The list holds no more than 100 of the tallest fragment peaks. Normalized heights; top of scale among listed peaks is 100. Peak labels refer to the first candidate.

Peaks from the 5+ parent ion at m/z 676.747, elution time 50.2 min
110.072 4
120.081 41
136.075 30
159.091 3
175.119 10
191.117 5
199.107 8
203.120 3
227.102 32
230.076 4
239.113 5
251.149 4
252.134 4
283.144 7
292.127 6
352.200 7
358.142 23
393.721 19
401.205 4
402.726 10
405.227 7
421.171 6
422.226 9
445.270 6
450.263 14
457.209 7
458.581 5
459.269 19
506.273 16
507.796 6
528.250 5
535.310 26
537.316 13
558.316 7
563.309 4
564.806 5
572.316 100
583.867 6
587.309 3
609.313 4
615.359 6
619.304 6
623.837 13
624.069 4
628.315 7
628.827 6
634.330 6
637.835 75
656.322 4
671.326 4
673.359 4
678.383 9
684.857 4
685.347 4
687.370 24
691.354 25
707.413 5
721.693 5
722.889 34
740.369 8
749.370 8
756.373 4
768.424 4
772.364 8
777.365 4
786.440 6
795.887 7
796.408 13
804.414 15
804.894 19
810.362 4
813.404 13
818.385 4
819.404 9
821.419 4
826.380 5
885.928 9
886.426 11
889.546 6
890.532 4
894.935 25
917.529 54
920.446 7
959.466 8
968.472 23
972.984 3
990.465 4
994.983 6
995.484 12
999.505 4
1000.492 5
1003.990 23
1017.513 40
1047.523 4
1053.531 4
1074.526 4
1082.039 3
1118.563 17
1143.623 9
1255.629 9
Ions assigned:
y1	175.12
y3	405.23
y3++	203.12
y4	506.27
y5	634.33
y6	691.35
y7	819.40
y9	1017.51
y10	1118.56
y11	1255.63
y11++	628.32
y12++	684.86
y13++	749.37
y14++	813.40
y15++	894.94
y16++	968.47
y17++	1003.99
y18++	1053.53
b3	422.23
b4	535.31
b6++	352.20
b7++	402.73
b8	917.53
b8++	459.27
b9++	507.80
b10	1143.62
b10++	572.32
b11++	637.84
b12++	687.37
b12+++	458.58
b13++	722.89
y7-H2O++	401.21
y9-H2O	999.51
y9-NH3	1000.49
y11-H2O++	619.30
y13-H2O++	740.37
y14-NH3++	804.89
y15-H2O++	885.93
y15-NH3++	886.43
y16-H2O++	959.47
y17-H2O++	994.98
y17-NH3++	995.48
b7-H2O	786.44
b7-H2O++	393.72
b8-H2O++	450.26
b10-H2O++	563.31
b11-H2O++	628.83
int TP	199.11
int PE	227.10
int HT	239.11
int HL	251.15
int YQ	292.13
int PEM	358.14
int YQE	421.17
int PEMV	457.21
int PEMVA	528.25
H immonium	110.07
F immonium	120.08
Y immonium	136.08
First choice: RQHLPATLPEMVAFYQELHTPTQGQTMVR, probability 99%
Chemical formula: C149H235N43O43S2
Theoretical neutral mass: 3378.6965 Da
Backbone bonds with an ion: 23 of 28
Organism: Homo sapiens
Measured neutral mass: 3378.699 Da

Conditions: The sample comes from Homo sapiens. Peptides were fragmented with HCD.